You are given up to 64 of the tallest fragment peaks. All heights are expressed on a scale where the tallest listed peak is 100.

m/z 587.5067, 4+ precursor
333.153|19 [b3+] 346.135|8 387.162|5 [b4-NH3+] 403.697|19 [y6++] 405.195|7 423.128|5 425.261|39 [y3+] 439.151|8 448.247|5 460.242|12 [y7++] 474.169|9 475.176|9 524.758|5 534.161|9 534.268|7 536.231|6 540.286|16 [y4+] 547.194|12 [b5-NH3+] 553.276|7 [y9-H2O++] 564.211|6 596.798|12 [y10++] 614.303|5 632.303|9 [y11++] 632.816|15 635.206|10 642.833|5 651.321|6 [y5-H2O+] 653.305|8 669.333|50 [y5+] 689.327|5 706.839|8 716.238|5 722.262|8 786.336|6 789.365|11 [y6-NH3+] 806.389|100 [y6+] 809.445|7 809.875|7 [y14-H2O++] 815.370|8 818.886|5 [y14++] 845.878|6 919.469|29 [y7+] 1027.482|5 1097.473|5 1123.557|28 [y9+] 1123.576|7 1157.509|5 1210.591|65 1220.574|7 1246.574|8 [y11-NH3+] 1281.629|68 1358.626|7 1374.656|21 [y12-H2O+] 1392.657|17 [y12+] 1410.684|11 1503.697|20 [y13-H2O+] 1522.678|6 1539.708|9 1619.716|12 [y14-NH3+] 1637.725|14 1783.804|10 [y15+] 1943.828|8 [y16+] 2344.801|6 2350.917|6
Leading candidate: NAFAC(+57.02)FDEEAS(-18.01)GFIHEDHLR (65%) / NAFAC(+57.02)FDEE(-18.01)ASGFIHEDHLR (10%) / NAFAC(+57.02)FD(-18.01)EEASGFIHEDHLR (5%)
The site of the modification is ambiguous.
Observed mass: 2345.998 Da

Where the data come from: The biological source of the sample is Mus musculus. Conditions of this sample: material: sperm from caudal epididymis; time: 8 weeks old; multiplexed genotypes: Tmem232 knockout and wild type. Digested with trypsin. MS used: timsTOF Pro. Where isotope peaks gave a fragment's charge, it was converted to its singly charged m/z.